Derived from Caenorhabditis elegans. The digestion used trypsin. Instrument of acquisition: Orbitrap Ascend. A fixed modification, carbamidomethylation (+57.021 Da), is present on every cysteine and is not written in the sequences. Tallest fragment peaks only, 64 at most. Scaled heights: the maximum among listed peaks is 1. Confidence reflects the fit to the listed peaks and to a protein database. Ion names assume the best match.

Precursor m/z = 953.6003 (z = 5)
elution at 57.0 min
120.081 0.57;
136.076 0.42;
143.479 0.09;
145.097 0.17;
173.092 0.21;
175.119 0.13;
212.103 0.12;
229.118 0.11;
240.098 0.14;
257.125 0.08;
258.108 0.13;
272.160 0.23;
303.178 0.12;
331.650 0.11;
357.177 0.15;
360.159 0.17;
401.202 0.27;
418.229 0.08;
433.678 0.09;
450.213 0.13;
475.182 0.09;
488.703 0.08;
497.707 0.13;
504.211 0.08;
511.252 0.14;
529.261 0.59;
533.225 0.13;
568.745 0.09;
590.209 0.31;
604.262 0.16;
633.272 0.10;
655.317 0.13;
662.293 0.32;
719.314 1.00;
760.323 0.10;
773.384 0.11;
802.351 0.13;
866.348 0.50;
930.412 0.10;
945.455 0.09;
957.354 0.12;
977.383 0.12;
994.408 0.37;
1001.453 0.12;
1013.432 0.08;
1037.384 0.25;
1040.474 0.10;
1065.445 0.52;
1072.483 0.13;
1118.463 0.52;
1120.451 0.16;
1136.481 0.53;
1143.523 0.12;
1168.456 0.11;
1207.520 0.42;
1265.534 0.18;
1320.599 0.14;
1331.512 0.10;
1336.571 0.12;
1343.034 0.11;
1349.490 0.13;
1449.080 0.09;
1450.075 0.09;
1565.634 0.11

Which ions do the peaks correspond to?
120.081 immonium F
136.076 immonium Y
145.097 a2+
173.092 b2+
175.119 y1+
212.103 PN internal
229.118 VE internal
240.098 EQ-H2O internal
257.125 QQ internal
258.108 EQ internal
272.160 b3+
303.178 y2+
331.650 y5++
357.177 VEQ internal
360.159 y6++
401.202 b4+
433.678 y7++
450.213 y3+
475.182 PFDD internal
488.703 y8-H2O++
497.707 y8++
504.211 PNYE internal
511.252 b5-H2O+
529.261 b5+
533.225 y9++
568.745 y10++
590.209 PFDDD internal
604.262 y11++
655.317 y6-CH4SO+
662.293 y5+
719.314 y6+
760.323 PNYEQQ internal
773.384 b7+
802.351 y7-CH4SO+
866.348 y7+
930.412 y8-CH4SO+
977.383 y8-NH3+
994.408 y8+
1001.453 y9-CH4SO+
1065.445 y9+
1072.483 y10-CH4SO+
1118.463 b10+
1136.481 y10+
1143.523 y11-CH4SO+
1207.520 y11+
1265.534 b11+
1320.599 y12+
1336.571 b12+
1343.034 b22++
1565.634 b14+

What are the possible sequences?
TAVEQPFDDDFANDYYDEDRYDPNYEQQLAAAQM(ox)GPDM(ox)QR (99%)

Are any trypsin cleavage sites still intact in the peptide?
1 skipped, after R20.

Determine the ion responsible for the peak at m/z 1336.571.
m/z 1336.571 is assigned as b12+, that is, the first 12 residues (TAVEQPFDDDFA), charge 1+.

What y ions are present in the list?
y1, y2, y3, y5, y6, y7, y8, y9, y10, y11 and y12.